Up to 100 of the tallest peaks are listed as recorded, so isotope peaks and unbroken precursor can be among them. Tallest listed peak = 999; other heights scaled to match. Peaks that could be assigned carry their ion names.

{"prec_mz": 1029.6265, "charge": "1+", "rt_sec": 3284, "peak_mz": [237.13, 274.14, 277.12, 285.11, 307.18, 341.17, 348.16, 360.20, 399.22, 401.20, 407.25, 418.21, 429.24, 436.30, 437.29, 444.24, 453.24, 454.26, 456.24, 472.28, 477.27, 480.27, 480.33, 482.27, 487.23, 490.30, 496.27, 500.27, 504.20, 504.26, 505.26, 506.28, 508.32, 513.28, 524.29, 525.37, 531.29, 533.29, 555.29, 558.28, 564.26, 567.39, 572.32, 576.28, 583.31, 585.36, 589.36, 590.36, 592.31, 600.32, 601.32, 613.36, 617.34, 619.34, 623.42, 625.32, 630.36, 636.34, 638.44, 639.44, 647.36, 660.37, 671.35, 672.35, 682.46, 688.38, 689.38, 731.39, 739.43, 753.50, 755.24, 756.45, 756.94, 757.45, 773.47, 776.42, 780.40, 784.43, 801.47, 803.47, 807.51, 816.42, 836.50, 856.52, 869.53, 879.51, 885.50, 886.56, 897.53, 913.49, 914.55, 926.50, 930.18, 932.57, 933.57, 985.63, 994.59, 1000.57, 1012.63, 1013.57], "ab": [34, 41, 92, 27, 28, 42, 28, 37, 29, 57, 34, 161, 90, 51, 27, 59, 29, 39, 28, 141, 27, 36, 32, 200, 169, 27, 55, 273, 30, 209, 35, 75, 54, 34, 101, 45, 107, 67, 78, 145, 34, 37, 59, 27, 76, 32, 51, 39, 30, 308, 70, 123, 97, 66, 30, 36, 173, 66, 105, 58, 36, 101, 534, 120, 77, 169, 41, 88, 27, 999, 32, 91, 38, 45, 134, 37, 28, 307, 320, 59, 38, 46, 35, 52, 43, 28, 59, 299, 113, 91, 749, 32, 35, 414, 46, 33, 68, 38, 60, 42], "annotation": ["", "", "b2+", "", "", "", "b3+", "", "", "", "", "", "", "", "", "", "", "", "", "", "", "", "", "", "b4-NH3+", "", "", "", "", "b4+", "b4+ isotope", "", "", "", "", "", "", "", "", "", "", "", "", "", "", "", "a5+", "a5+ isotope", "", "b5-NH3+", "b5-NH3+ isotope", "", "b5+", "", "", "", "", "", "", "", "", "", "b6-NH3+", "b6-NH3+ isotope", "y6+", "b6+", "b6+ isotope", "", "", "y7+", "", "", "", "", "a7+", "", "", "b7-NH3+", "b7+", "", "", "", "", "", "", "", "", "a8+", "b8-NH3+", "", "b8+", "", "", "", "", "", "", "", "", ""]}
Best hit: FEARIALLP [99%]
PTMs: none
Elemental formula: C49H80N12O12
Monoisotopic mass: 1028.6019 Da
Mass error: +16.9 ppm
Share of listed intensity explained: 50%
Bonds covered: 7 of 8
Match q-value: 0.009
Protein: NADH dehydrogenase [ubiquinone] 1 alpha subcomplex subunit 13 (NDUFA13, Q9P0J0)
Protein's organism: Homo sapiens
Stretches of unproven order: F1-E2
Probably co-isolated: TLADVLYHV [z=1] - b4+ 401.20, y3+ 418.21, b5+ 500.27, y4+ 531.29, b6+ 613.36, y5+ 630.36, b7+ 776.42, y7+ 816.42, b8+ 913.49

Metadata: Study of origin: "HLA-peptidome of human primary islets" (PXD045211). This sample is of Homo sapiens origin. Sample conditions: material: pancreatic islets; clinical group: non-diabetic donor; treatment: none (untreated); extract: HLA class I-bound peptides (W6/32 immunoprecipitation). Enzyme: none (no digestion step). The experiment used timsTOF SCP as its mass spectrometer.